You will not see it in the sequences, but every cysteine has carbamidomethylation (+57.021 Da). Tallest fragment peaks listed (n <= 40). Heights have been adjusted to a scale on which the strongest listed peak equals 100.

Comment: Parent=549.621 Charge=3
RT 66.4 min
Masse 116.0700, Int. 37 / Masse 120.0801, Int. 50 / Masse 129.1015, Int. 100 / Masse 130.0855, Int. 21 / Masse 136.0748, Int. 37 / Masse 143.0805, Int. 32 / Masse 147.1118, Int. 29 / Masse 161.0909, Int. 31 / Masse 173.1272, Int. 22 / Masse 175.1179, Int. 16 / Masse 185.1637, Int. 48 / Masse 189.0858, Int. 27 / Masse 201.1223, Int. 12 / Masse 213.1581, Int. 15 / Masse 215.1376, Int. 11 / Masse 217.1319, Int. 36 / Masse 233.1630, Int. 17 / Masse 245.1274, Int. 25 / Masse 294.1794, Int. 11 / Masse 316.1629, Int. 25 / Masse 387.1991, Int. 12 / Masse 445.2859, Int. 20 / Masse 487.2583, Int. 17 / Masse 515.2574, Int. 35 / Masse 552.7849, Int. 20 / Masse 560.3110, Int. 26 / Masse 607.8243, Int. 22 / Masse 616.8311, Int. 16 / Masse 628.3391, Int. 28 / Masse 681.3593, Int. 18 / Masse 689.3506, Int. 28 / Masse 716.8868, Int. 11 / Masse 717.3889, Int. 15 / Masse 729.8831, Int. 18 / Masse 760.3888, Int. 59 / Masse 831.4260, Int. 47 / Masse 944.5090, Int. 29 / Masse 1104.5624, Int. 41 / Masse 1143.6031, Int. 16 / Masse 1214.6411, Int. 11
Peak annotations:
- y1 +K, 147.1118
- y4 +AAR, 445.2859
- y5 +N[Deamidated], 560.3110
- y6 +E, 689.3506
- y7 +A, 760.3888
- y8 +A, 831.4260
- y9 +L, 944.5090
- y11 +AQ, 1143.6031
- y12 +A, 1214.6411
- y12²⁺, 607.8243
- y13²⁺ +F, 681.3593
- y14²⁺ +P, 729.8831
- b2 +ST, 189.0858
- y1-H2O, 129.1015
- y1-NH3, 130.0855
- a2, 161.0909
- internal AA, 143.0805
- internal PF-CO, 217.1319
- internal PF, 245.1274
- internal PFA, 316.1629
- internal PFAA, 387.1991
- internal PFAAQ, 515.2574
- internal PFAAQL, 628.3391
- immonium F, 120.0801
Peptide call: STPFAAQLAAEN[Deamidated]AARK
Probability: 0.99
Next best: nothing close
Modified residues: deamidation on N12
Calculated mass: 1645.8424 Da
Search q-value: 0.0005
Order not fixed by the main ion series: S1-T2, A6-Q7, A13-R15

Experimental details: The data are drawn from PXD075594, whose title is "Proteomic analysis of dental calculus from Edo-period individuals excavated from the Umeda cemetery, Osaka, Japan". Calculus (<10 mg) decalcified with EDTA (Tryps-IN protocol); EDTA supernatant and washed pellet fractions digested with trypsin and Lys-C, C18 StageTip cleanup; LC-MS/MS on Orbitrap Q Exactive Plus. Proteins were subjected to digestion with trypsin. The fragmentation method was HCD, and the measurements were made on Q Exactive Plus.